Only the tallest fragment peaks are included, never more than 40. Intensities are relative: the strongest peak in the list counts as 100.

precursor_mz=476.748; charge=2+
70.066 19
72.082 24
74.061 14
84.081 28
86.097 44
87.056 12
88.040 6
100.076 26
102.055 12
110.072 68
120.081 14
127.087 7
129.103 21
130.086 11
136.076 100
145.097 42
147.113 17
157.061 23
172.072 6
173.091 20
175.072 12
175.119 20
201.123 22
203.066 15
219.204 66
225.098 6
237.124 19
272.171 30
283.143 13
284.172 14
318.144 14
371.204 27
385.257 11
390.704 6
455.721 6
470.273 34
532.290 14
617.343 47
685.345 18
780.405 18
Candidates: {"ATYFVSHK": 0.99}
Backbone bonds with an ion: 6 of 7
Protein: RE22242p (serp, Q86P23)
Species: Drosophila melanogaster
Observed mass: 951.481 Da
Order taken from the database: A1-T2
What each peak is: {"72.082": "imm. V", "74.061": "imm. T", "84.081": "imm. K-NH3", "110.072": "imm. H", "120.081": "imm. F", "129.103": "y1-H2O", "130.086": "y1-NH3", "136.076": "imm. Y", "145.097": "a2", "147.113": "y1", "173.091": "b2", "225.098": "internal SH", "284.172": "y2", "318.144": "b3-H2O", "371.204": "y3", "390.704": "y6++", "470.273": "y4", "617.343": "y5", "780.405": "y6"}

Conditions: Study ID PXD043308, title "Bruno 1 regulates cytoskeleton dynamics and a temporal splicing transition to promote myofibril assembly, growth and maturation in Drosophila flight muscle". This sample is of Drosophila melanogaster origin. The protease used was trypsin. Mass spectrometer: Q Exactive HF. Fragmentation method: HCD.